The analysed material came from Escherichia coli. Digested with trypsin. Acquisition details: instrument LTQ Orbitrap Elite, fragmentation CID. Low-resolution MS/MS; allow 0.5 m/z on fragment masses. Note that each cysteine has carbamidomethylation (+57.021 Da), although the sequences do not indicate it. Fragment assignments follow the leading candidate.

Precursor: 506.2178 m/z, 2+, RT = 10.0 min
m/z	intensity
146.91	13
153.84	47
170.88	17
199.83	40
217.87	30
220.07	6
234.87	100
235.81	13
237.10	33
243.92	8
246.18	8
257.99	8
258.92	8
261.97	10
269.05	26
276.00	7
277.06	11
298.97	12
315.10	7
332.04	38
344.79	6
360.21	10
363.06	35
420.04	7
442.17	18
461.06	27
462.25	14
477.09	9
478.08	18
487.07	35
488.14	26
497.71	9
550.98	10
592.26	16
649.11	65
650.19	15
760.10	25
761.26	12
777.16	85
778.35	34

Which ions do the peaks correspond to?
146.91 is y1, 217.87 is y2, 234.87 is b2, 315.10 is y3-NH3, 332.04 is y3, 363.06 is b3, 420.04 is b4, 461.06 is y4, 550.98 is b5, 649.11 is y6, 650.19 is y6 isotope, 777.16 is y7, 778.35 is y7 isotope

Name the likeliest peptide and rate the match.
- SM(ox)QGMENAK	99%

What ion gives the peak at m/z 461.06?
m/z: 461.06 | Ion: y4 | Description: the last 4 residues (ENAK), charge 1+